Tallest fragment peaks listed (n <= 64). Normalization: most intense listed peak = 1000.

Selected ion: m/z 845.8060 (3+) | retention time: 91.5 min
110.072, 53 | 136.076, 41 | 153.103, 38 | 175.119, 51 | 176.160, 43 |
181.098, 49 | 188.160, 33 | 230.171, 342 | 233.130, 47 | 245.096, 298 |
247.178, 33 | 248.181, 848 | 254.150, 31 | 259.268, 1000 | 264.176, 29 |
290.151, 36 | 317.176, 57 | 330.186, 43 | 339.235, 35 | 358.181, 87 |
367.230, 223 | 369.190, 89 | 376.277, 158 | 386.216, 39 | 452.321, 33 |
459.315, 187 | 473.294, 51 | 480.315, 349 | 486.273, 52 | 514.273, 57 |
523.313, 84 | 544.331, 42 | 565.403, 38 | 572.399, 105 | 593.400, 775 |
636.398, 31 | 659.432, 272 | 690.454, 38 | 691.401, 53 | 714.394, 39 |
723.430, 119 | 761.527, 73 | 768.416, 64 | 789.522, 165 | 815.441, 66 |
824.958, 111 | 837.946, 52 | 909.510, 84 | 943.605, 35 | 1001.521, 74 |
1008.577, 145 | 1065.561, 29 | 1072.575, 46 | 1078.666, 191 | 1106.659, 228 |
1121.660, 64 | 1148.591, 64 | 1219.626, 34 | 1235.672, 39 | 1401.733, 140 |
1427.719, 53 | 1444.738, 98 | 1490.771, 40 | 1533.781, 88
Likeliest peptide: [+229.1629]-HLLPVGPYPM[+15.9949]IYWSIM[+15.9949]K[+229.1629]
Match probability: 0.90
Explained intensity: 50%
Backbone bonds with an ion: 13 of 16
Protein's organism: Bacillus subtilis
Observed mass: 2534.396 Da
Residues the ladder does not order: G6-P7, P9-I11
Annotation:
110.072, 53 [Imm-H] | 136.076, 41 [Imm-Y] | 153.103, 38 [n/a] | 175.119, 51 [n/a] | 176.160, 43 [n/a] |
181.098, 49 [n/a] | 188.160, 33 [n/a] | 230.171, 342 [intact tag] | 233.130, 47 [n/a] | 245.096, 298 [n/a] |
247.178, 33 [n/a] | 248.181, 848 [n/a] | 254.150, 31 [internal-PVG] | 259.268, 1000 [n/a] | 264.176, 29 [n/a] |
290.151, 36 [n/a] | 317.176, 57 [n/a] | 330.186, 43 [n/a] | 339.235, 35 [a1] | 358.181, 87 [internal-PYP] |
367.230, 223 [b1] | 369.190, 89 [n/a] | 376.277, 158 [y1] | 386.216, 39 [n/a] | 452.321, 33 [a2] |
459.315, 187 [y2-CH4SO] | 473.294, 51 [n/a] | 480.315, 349 [b2] | 486.273, 52 [n/a] | 514.273, 57 [n/a] |
523.313, 84 [y2] | 544.331, 42 [n/a] | 565.403, 38 [a3] | 572.399, 105 [y3-CH4SO] | 593.400, 775 [b3] |
636.398, 31 [y3] | 659.432, 272 [y4-CH4SO] | 690.454, 38 [b4] | 691.401, 53 [n/a] | 714.394, 39 [n/a] |
723.430, 119 [y4] | 761.527, 73 [a5] | 768.416, 64 [n/a] | 789.522, 165 [b5] | 815.441, 66 [n/a] |
824.958, 111 [n/a] | 837.946, 52 [n/a] | 909.510, 84 [y5] | 943.605, 35 [b7] | 1001.521, 74 [n/a] |
1008.577, 145 [y6-CH4SO] | 1065.561, 29 [n/a] | 1072.575, 46 [y6] | 1078.666, 191 [a8] | 1106.659, 228 [b8] |
1121.660, 64 [y7-CH4SO] | 1148.591, 64 [n/a] | 1219.626, 34 [n/a] | 1235.672, 39 [n/a] | 1401.733, 140 [n/a] |
1427.719, 53 [n/a] | 1444.738, 98 [n/a] | 1490.771, 40 [n/a] | 1533.781, 88 [n/a]

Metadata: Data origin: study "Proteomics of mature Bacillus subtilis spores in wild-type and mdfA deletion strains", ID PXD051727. This sample is of Bacillus subtilis PY79 origin. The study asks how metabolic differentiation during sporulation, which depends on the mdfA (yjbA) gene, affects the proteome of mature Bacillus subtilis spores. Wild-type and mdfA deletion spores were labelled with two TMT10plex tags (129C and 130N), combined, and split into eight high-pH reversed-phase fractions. The enzyme used for digestion was trypsin. Instrument used: Orbitrap Fusion.